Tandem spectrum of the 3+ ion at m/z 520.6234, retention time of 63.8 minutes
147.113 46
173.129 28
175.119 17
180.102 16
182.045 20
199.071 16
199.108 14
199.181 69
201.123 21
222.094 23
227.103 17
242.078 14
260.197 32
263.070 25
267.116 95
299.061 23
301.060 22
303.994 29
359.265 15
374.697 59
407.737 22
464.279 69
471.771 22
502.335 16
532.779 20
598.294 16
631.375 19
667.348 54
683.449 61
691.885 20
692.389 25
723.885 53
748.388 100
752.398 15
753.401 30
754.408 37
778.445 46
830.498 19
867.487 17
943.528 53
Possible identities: {"ILM[+15.9949]DKPEMNIVLK": 0.95, "ILMDKPEM[+15.9949]NIVLK": 0.05}
The peaks do not settle the modification site.
Formula: C69H122N16O20S2
Theoretical neutral mass: 1558.8463 Da
Error: +1.3 ppm
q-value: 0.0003
Protein match: Aminopeptidase (NPEPPS, E1BP91)
Protein positions: 561-573
Measured neutral mass: 1558.848 Da
Order taken from the database: M3-K5, P6-I10
Peaks accounted for, taking the likeliest candidate: a2 (199.181); y11++ (667.348); y12++ (723.885); y8 (943.528); y1 (147.113); y2 (260.197); y12-CH4SO++ isotope (692.389); y12-CH4SO++ (691.885); y3 (359.265)

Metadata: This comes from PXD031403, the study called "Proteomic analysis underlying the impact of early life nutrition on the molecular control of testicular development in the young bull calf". This sample is of Bos taurus origin. Sample details: material: testes parenchyma. Enzymatic digestion was performed using trypsin. The spectra come from Q Exactive, and fragmentation was by HCD.